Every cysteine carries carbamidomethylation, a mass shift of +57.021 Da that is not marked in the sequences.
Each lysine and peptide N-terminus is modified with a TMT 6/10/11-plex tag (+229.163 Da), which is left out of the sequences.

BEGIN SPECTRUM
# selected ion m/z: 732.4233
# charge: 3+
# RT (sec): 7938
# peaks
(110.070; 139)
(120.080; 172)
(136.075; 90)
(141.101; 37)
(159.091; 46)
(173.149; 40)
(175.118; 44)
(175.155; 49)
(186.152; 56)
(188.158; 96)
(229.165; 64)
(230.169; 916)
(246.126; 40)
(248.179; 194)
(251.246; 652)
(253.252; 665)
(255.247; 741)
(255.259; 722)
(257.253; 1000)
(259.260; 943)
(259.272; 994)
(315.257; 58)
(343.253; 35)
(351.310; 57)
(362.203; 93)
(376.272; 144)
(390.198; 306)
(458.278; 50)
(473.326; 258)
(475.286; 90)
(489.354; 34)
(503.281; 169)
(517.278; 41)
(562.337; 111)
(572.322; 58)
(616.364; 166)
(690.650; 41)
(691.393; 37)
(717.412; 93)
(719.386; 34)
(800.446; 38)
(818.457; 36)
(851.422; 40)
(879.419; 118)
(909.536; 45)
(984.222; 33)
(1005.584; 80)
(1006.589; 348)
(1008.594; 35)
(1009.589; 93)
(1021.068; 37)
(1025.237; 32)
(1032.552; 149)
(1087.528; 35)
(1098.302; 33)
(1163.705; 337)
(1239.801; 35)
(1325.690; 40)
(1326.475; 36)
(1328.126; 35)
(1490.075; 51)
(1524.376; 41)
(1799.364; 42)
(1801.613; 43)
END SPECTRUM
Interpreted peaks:
| m/z | ion |
|---|---|
| 230.169 | cleaved tag |
| 1163.705 | y6 |
| 390.198 | b1 |
| 120.080 | imm F |
| 503.281 | b2 |
| 616.364 | b3 |
| 1032.552 | b7 |
| 376.272 | y1 |
| 562.337 | y3 |
| 717.412 | b4 |
| 362.203 | a1 |
| 475.286 | a2 |
| 800.446 | b5-H2O |
| 818.457 | b5 |
Proposed peptide: CILTTVDPFKGEK (confidence 99%)
PTMs: only the fixed ones
Molecular formula: C91[13C]12H170N19[15N]3O27S
Theoretical neutral mass: 2194.2640 Da
Precursor error: -7.3 ppm
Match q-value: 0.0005
Protein: MOSC domain-containing protein (MGAL_10B036035, A0A8B6EAM6)
Protein positions: 253-265
Taxon: Mytilus galloprovincialis

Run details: Biological source: Mytilus galloprovincialis. Experimental condition: material: oocytes; multiplexed conditions: seawater control, DMSO 1.5 M, ethylene glycol 1.5 M, each cryoprotectant with flash freezing or monitored slow freezing; fraction: 7. The digest was prepared with trypsin. Tandem mass spectra were obtained on LTQ Orbitrap Elite.